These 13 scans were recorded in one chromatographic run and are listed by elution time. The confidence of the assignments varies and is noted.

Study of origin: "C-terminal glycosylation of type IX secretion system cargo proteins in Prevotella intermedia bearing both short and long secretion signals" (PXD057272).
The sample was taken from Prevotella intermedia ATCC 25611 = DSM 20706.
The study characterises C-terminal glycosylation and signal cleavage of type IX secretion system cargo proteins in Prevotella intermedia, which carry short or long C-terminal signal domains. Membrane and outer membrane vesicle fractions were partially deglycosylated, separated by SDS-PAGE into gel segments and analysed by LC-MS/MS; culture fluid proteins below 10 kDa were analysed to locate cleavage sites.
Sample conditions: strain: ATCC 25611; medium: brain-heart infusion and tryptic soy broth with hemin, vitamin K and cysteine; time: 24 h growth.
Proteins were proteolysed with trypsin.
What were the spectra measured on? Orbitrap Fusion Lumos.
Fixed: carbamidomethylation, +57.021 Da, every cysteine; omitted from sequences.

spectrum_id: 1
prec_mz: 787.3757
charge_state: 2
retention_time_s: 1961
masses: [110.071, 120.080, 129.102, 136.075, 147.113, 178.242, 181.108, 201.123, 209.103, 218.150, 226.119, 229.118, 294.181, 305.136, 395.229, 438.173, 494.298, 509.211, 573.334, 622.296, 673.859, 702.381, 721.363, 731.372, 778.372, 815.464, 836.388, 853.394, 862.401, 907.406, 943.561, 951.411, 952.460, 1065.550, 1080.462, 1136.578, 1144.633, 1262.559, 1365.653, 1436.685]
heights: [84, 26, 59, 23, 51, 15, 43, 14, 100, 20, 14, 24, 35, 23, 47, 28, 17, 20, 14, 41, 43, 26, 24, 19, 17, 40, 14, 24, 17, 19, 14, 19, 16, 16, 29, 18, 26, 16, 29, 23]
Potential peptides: unknown

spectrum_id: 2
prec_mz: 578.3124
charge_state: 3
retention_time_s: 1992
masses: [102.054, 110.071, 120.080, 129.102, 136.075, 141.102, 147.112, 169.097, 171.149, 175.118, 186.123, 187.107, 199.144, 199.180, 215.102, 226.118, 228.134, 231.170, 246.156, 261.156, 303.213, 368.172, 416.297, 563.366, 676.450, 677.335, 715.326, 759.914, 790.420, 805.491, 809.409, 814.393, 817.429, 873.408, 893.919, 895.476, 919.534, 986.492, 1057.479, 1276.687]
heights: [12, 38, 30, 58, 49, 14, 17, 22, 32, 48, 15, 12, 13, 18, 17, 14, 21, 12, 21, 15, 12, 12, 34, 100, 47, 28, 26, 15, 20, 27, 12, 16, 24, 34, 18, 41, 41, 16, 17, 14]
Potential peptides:
1. VDNKDE[Methyl]VNELFIKR [0.70]
2. VDNKD[Methyl]EVNELFIKR [0.15]
The peaks do not settle the modification site.
Fragment assignments for the leading candidate:
563.366	y_4
175.118	y_1
676.450	y_5
919.534	y_7
416.297	y_3
120.080	F immonium
805.491	y_6
715.326	b_6
817.429	y_13^2+
1057.479	b_9
215.102	b_2
814.393	b_7
759.914	y_12^2+
1276.687	y_10
187.107	a_2
303.213	y_2
102.054	E immonium

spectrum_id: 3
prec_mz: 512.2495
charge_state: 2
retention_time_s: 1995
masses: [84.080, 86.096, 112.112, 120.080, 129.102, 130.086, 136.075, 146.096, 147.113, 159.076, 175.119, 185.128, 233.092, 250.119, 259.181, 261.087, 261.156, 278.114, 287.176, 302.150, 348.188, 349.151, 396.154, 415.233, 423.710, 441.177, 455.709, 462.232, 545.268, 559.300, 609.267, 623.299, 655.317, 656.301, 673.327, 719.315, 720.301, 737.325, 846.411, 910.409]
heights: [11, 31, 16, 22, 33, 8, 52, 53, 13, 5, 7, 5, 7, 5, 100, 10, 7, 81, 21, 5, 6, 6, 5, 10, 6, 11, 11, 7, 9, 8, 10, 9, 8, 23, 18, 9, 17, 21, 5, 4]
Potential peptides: none found

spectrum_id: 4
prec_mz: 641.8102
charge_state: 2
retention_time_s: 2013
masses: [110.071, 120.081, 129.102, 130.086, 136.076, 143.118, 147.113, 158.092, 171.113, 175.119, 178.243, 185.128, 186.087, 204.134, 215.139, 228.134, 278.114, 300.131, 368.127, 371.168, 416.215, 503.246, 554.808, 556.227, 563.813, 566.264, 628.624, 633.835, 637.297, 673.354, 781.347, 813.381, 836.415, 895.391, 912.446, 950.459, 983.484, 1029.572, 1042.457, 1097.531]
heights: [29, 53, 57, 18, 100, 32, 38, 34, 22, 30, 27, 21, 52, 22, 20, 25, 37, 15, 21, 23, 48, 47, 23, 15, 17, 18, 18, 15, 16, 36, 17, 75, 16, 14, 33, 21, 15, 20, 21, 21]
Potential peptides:
1. NANAVGFM[Dioxidation]IDAK [0.40]
2. another sequence or form [0.60]
Fragment assignments:
813.381	y_7
129.102	y_1-18
120.081	F immonium
186.087	b_2
147.113	y_1
158.092	a_2
912.446	y_8
228.134	internal AVG
371.168	b_4
368.127	internal GFM[Dioxidation]
1097.531	y_10
130.086	y_1-17
983.484	y_9
300.131	b_3

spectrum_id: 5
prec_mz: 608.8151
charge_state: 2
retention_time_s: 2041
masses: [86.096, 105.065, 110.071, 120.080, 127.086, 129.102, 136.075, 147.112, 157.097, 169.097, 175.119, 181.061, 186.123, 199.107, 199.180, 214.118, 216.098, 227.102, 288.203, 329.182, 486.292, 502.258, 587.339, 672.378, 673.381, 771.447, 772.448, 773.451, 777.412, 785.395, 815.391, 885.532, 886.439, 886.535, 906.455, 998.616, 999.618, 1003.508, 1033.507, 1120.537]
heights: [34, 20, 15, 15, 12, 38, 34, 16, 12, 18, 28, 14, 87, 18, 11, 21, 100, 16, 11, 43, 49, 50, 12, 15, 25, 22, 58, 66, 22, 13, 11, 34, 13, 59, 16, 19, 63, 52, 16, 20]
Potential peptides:
1. NVPEW[Trp->Kynurenin]TPIEK [0.90]
PTMs: oxidation to kynurenine on W5 | Chemical formula: C55H85N13O18 | Stretches of unproven order: N1-V2, P7-E9
Fragment assignments:
186.123	a_2
1003.508	y_8
502.258	y_8^2+
486.292	y_4
129.102	y_1-18
86.096	L/I immonium
777.412	y_6
214.118	b_2
906.455	y_7
147.112	y_1
587.339	y_5

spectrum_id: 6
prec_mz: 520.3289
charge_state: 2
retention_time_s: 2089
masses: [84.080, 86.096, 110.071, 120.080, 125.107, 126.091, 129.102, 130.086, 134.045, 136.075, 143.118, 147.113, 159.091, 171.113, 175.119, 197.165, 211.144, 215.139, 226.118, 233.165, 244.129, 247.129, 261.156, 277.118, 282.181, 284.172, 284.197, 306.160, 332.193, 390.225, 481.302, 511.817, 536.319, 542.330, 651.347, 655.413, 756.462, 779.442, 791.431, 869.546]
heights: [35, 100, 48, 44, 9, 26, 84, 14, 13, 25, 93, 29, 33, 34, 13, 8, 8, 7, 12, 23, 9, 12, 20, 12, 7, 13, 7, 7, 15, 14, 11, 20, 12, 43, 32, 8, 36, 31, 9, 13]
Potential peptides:
1. [Acetyl]-KITLPIANK [0.80]
2. K[Acetyl]ITLPIANK [0.10]
The peaks do not settle the modification site.
Fragment assignments for the leading candidate:
86.096	L/I immonium
143.118	a_1
129.102	y_1-18
542.330	y_5
756.462	y_7
84.080	K-17 immonium
171.113	b_1
147.113	y_1
261.156	y_2
511.817	precursor-17^2+
332.193	y_3
130.086	y_1-17
869.546	y_8
481.302	b_4-17
244.129	y_2-17
655.413	y_6
211.144	internal LP
284.197	b_2
282.181	internal PIA
215.139	internal IT

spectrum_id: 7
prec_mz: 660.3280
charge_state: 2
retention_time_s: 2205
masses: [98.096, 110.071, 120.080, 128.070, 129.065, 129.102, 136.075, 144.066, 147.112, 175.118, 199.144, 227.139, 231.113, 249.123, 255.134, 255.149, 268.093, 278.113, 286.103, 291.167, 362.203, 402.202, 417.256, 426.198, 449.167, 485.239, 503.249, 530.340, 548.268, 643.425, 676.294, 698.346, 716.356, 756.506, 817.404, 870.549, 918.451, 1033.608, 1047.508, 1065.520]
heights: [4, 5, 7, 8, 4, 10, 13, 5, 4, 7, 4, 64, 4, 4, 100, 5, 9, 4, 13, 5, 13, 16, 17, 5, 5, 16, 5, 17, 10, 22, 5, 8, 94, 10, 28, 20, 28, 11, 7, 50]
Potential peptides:
1. [Delta:H(2)C(2)]-VEFTTPAGEAGSK [0.80]
2. another sequence or form [0.20]
Fragment assignments:
255.134	b_2
716.356	y_8
227.139	a_2
1065.520	y_11
817.404	y_9
918.451	y_10
402.202	b_3
485.239	b_4-18
362.203	y_4
548.268	y_6
129.102	y_1-18
698.346	y_8-18
1047.508	y_11-18
120.080	F immonium
503.249	b_4
291.167	y_3
426.198	internal PAGEA
147.112	y_1
98.096	a_1
129.065	internal AG
231.113	internal FT-18
249.123	internal FT

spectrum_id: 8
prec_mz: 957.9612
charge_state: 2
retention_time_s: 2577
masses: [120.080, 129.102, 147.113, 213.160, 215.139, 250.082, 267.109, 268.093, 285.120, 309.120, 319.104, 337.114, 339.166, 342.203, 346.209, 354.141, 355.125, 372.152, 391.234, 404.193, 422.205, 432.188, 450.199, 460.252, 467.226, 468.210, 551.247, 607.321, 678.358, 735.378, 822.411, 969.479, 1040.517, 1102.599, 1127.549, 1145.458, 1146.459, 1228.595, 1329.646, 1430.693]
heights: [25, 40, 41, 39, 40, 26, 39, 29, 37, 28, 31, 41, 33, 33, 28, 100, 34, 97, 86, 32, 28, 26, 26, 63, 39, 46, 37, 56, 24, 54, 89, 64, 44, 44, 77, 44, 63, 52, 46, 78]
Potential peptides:
1. [Acetyl]-QNSITTTSAFSGAFNQAK [0.80]
2. another sequence or form [0.20]
Fragment assignments:
354.141	b_3-18
372.152	b_3
822.411	y_8
1430.693	y_14
1127.549	y_11
969.479	y_9
460.252	y_4
607.321	y_5
735.378	y_7
1228.595	y_12
1329.646	y_13
468.210	b_4-17
1040.517	y_10
147.113	y_1
129.102	y_1-18
215.139	internal IT
267.109	b_2-18
467.226	b_4-18
285.120	b_2
355.125	b_3-17
268.093	b_2-17
346.209	y_3
120.080	F immonium
678.358	y_6

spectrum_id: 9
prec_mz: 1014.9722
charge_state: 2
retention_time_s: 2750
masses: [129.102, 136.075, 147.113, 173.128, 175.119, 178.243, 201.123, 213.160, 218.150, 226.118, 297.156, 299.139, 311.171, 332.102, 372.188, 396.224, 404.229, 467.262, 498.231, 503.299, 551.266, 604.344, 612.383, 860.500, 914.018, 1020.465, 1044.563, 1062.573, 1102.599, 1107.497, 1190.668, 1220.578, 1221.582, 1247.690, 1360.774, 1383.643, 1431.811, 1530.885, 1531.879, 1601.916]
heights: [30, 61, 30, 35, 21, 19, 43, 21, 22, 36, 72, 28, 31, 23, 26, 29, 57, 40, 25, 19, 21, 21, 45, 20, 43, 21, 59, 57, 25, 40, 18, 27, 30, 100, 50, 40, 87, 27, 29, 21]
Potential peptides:
1. SLGNCIYLSDDADTVWAK as its M+1 isotope [0.99]
PTMs: only the fixed ones | Chemical formula: C88H134N22O31S | Stretches of unproven order: S1-L2, G3-N4, C5-I6, D10-D13
Fragment assignments:
136.075	Y immonium
404.229	y_3
201.123	b_2
1383.643	y_12
1107.497	y_10
173.128	a_2
129.102	y_1-18
147.113	y_1
1221.582	y_11 isotope
1220.578	y_11
372.188	b_4
332.102	internal GNC
218.150	y_2
1020.465	y_9
604.344	y_5
503.299	y_4

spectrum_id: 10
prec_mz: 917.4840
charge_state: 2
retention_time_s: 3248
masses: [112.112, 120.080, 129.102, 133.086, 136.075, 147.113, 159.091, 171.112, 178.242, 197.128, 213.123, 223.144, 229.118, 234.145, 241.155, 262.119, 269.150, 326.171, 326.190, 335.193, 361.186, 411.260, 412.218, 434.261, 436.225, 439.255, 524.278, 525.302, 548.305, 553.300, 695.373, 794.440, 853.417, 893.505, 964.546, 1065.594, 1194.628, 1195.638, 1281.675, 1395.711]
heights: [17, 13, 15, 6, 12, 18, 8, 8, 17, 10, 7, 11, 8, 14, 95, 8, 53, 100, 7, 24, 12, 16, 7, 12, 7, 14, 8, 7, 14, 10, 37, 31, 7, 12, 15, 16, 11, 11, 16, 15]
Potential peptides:
1. [Delta:H(2)C(2)]-ELGLNSETAVVFNVTSK [0.90]
PTMs: an acetaldehyde adduct on the N-terminus | Stretches of unproven order: E1-L2
Fragment assignments:
326.171	b_3
241.155	a_2
269.150	b_2
695.373	y_6
794.440	y_7
335.193	y_3
147.113	y_1
1281.675	y_12
1065.594	y_10
411.260	a_4
1395.711	y_13
129.102	y_1-18
964.546	y_9
234.145	y_2
548.305	y_5
439.255	b_4
120.080	F immonium
893.505	y_8
361.186	internal VFN
434.261	y_4
1195.638	y_11 isotope
1194.628	y_11
553.300	b_5
171.112	internal LG
262.119	internal FN
525.302	a_5

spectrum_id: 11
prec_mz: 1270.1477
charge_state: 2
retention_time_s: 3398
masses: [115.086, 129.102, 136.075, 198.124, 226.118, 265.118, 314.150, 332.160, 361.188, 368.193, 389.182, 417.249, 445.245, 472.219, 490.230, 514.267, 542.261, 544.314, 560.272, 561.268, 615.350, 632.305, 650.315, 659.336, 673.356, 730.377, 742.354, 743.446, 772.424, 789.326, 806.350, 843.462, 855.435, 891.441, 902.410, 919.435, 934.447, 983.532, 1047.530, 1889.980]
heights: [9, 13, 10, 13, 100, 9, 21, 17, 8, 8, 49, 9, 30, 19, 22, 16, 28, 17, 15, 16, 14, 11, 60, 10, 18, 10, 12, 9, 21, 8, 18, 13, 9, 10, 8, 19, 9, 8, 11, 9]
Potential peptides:
1. DLPSFLVAKPGVNSGFM[Oxidation]IPQYTAA [0.30]
2. DLPSFLVAKP[Oxidation]GVNSGFMIPQYTAA [0.25]
3. another sequence or form [0.45]
The peaks do not settle the modification site.
Fragment assignments for the leading candidate:
650.315	y_6
389.182	internal PQY
445.245	internal LPSF
542.261	b_5-18
490.230	internal PQYT
772.424	b_7
314.150	internal PSF-18
673.356	b_6
332.160	internal PSF
544.314	internal PSFLV
561.268	internal PQYTA
560.272	b_5
615.350	internal PSFLVA
843.462	b_8
632.305	y_6-18
136.075	Y immonium
1889.980	b_18
368.193	internal PGVN

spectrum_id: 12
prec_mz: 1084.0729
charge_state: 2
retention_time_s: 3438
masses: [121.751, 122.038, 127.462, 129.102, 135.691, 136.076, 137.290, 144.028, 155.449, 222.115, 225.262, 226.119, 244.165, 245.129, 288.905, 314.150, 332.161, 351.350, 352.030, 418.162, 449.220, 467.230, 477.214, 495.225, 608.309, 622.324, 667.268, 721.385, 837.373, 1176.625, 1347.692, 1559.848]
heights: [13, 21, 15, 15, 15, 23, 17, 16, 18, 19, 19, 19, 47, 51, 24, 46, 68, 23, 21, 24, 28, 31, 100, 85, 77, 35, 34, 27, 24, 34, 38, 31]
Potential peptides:
1. [Delta:H(2)C(2)]-AFSYLVLGNGGEVIVNTYPK [0.40]
2. another sequence or form [0.60]
Fragment assignments:
477.214	b_4-18
495.225	b_4
608.309	b_5
332.161	b_3
245.129	b_2
244.165	y_2
314.150	b_3-18
1347.692	y_13
622.324	y_5
1176.625	y_11
1559.848	y_15
467.230	a_4
721.385	y_6
136.076	Y immonium
129.102	y_1-18

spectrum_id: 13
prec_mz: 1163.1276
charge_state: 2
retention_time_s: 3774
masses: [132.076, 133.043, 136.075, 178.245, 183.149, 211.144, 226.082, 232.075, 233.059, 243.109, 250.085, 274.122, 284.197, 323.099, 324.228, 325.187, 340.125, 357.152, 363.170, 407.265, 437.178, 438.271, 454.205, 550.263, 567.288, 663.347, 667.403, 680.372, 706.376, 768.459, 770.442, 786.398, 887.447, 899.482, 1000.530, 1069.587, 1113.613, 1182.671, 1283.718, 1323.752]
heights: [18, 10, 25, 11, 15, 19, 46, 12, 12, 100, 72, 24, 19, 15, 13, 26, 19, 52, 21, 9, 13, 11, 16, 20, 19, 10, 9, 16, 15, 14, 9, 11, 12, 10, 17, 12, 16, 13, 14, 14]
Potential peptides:
1. NQNPIITLETADKQLLGLICA [0.90]
PTMs: only the fixed ones | Chemical formula: C101H173N27O33S | Stretches of unproven order: N1-Q2, T7-L18, C20-A21
Fragment assignments:
243.109	b_2
250.085	y_2
357.152	b_3
226.082	b_2-17
325.187	internal NPI
274.122	internal IC
363.170	y_3
550.263	b_5-17
567.288	b_5
211.144	internal PI
340.125	b_3-17
284.197	internal LLG
454.205	b_4
680.372	b_6
183.149	internal PI-28
437.178	b_4-17
324.228	internal PII
232.075	y_2-18
438.271	internal NPII
663.347	b_6-17
133.043	C(cam) immonium
667.403	internal PIITLE